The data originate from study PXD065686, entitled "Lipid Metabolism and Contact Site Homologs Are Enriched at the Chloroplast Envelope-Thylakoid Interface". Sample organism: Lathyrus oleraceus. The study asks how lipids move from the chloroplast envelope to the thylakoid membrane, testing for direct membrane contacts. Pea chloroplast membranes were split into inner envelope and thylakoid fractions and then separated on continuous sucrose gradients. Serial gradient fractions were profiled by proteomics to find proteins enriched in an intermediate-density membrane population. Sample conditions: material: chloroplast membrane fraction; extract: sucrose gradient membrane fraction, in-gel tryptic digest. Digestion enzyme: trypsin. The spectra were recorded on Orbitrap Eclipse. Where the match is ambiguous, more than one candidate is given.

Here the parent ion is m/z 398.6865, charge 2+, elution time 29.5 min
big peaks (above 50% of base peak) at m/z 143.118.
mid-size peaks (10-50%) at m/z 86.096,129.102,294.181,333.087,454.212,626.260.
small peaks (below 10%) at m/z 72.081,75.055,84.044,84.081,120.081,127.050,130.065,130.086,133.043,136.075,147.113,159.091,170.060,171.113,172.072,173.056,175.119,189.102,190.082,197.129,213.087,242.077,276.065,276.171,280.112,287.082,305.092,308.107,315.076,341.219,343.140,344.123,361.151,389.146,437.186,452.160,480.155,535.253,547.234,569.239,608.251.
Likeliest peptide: GIGDC[Carbamidomethyl]FK
Confidence: high
Bonds covered: 5 of 6
Assigned peaks: 84.08 = immonium K-NH3 | 86.10 = immonium L/I | 120.08 = immonium F | 129.10 = y1-H2O | 130.09 = y1-NH3 | 133.04 = immonium C(cam) | 143.12 = a2 | 147.11 = y1 | 171.11 = b2 | 173.06 = int. GD | 276.07 = int. DC[Carbamidomethyl] | 276.17 = y2-H2O | 280.11 = int. C[Carbamidomethyl]F-CO | 294.18 = y2 | 308.11 = int. C[Carbamidomethyl]F | 333.09 = int. GDC[Carbamidomethyl] | 437.19 = y3-NH3 | 454.21 = y3 | 480.16 = int. GDC[Carbamidomethyl]F | 569.24 = y4 | 608.25 = y5-H2O | 626.26 = y5